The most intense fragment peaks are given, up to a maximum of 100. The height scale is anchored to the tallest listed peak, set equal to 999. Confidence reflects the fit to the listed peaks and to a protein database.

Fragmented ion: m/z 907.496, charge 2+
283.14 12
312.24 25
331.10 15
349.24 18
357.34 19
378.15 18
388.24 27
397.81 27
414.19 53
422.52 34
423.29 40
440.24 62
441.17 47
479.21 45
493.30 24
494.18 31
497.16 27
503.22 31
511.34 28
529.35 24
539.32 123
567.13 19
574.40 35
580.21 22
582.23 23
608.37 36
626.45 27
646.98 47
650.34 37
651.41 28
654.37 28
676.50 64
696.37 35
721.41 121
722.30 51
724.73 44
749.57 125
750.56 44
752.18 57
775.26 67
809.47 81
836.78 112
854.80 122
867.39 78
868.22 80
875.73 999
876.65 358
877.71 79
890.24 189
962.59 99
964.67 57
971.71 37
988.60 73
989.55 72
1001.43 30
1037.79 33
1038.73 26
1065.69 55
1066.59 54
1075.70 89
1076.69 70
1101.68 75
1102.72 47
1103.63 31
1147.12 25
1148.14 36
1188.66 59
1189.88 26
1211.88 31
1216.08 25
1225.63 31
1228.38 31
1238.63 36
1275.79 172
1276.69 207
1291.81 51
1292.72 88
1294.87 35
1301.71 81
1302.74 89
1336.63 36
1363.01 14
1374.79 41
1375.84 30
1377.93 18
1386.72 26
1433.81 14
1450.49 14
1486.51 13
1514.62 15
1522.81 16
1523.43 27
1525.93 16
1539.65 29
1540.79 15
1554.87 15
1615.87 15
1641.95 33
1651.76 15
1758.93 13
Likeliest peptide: [+26.0157]-GGGNQVSLLNVVM[+15.9949]DLKK
Estimated probability: 85%
Not ruled out: something unlisted, 15%
Modifications: an acetaldehyde adduct on the N-terminus and oxidation on M13; Monoisotopic mass: 1812.9768 Da; Matched intensity: 23%; Bond coverage: 9 of 16; Protein match: Chromodomain-helicase-DNA-binding protein 4 (CHD4, Q14839); Position in protein: 1001-1017; Species: Homo sapiens; Neutral mass: 1812.977 Da
Labelled peaks: 388.24: y3; 650.34: y5; 749.57: y6; 962.59: y8; 1075.70: y9; 1188.66: y10; 1275.79: y11; 1374.79: y12; 752.18: y13++; 312.24: b4; 440.24: b5; 539.32: b6; 626.45: b7; 1065.69: b11; 423.29: b5-NH3; 608.37: b7-H2O; 721.41: b8-H2O; 1522.81: b15-NH3; 511.34: a6; 750.56: y6 isotope; 1076.69: y9 isotope; 1375.84: y12 isotope

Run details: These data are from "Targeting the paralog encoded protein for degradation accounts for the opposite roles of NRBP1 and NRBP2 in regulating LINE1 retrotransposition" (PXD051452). The sample was prepared from Homo sapiens. The study asks how the paralogous pseudokinases NRBP1 and NRBP2 regulate LINE1 retrotransposition. Endogenous NRBP1/2 was immunoprecipitated from MCF-7 cells with an antibody recognising both proteins and compared with a normal rabbit IgG control, in three replicates, to define the interactome. Recorded for this sample: strain: MCF-7; material: cells; extract: immunoprecipitate, in-gel trypsin digest. Peptides were generated by digestion with trypsin. Fragments were measured at unit resolution, so match them within 0.5 m/z.